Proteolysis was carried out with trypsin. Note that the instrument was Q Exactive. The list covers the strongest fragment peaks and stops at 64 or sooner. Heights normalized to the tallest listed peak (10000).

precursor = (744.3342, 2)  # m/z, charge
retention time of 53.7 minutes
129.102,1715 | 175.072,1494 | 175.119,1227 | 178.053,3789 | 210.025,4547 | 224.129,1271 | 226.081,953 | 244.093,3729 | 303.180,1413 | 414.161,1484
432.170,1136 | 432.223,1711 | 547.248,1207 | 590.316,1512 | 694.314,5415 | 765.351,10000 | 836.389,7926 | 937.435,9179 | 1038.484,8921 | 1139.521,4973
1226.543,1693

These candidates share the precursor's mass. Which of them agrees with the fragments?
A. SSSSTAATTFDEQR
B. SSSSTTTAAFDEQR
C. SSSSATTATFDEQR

Result: B, SSSSTTTAAFDEQR. b and y ions matched to peaks: 9 for A, 12 for B and 8 for C.

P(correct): 0.99
Fragment matches:
- 765.351: y_6
- 937.435: y_8
- 1038.484: y_9
- 836.389: y_7
- 694.314: y_5
- 1139.521: y_10
- 244.093: b_3-H2O
- 432.223: y_3
- 1226.543: y_11
- 175.072: b_2
- 303.180: y_2
- 175.119: y_1
- 547.248: y_4
- 432.170: b_5-H2O